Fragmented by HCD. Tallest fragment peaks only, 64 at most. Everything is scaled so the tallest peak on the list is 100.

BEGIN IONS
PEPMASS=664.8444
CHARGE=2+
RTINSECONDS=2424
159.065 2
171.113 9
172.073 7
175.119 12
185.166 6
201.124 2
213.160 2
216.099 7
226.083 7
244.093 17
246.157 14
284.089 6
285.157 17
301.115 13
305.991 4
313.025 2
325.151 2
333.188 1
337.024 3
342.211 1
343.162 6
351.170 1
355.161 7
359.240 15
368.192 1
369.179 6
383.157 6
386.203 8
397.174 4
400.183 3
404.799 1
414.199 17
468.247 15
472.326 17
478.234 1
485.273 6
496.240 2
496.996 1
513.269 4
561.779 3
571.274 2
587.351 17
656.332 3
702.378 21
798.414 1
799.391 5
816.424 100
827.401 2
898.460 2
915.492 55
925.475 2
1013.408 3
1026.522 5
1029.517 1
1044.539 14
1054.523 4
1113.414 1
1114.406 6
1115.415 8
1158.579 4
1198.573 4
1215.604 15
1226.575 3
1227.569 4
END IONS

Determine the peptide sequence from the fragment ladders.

Given a precursor m/z of 664.8444 and a charge of 2+, the neutral mass equals 1327.674 Da.

y series (read from the C-terminus; start 19.018, water plus a proton):
y1 175.119: +156.101 = R
y2 246.157: +71.038 = A
y3 359.240: +113.083 = L/I
y4 472.326: +113.086 = L/I
y5 587.351: +115.025 = D
y6 702.378: +115.027 = D
y7 816.424: +114.046 = N
y8 915.492: +99.068 = V
y9 1044.539: +129.047 = E
y10 1158.579: +114.040 = N
y11 1215.604: +57.025 = G
Delta (MH+ - last y): 113.08 = L/I

The b series is read from the N-terminus and starts from a proton (1.007):
b2 171.113: +170.106 = a gap, perhaps A + V, or G + L/I
b3 285.157: +114.044 = N
b4 414.199: +129.042 = E
b5 513.269: +99.070 = V

The match is the peptide LGNEVNDDILAR. Its calculated mass is 1327.673 Da. The steps do not tell L from I, so the letters chosen there are not shown by the ladders.

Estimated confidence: 0.99
Fragment ions:
b2 171.11
int. GN 172.07
y1 175.12
int. NE-28 216.10
int. NE-18 226.08
int. NE 244.09
y2 246.16
b3 285.16
int. GNE 301.12
int. NEV-18 325.15
y3-17 342.21
int. NEV 343.16
y3 359.24
a4 386.20
b4-17 397.17
int. GNEV 400.18
b4 414.20
y4 472.33
a5 485.27
b5-17 496.24
b5 513.27
y10-17^2 571.27
y5 587.35
prec-17^2 656.33
y6 702.38
y7-18 798.41
y7-17 799.39
y7 816.42
y8-17 898.46
y8 915.49
y9-18 1026.52
y9 1044.54
y10 1158.58
y11-17 1198.57
y11 1215.60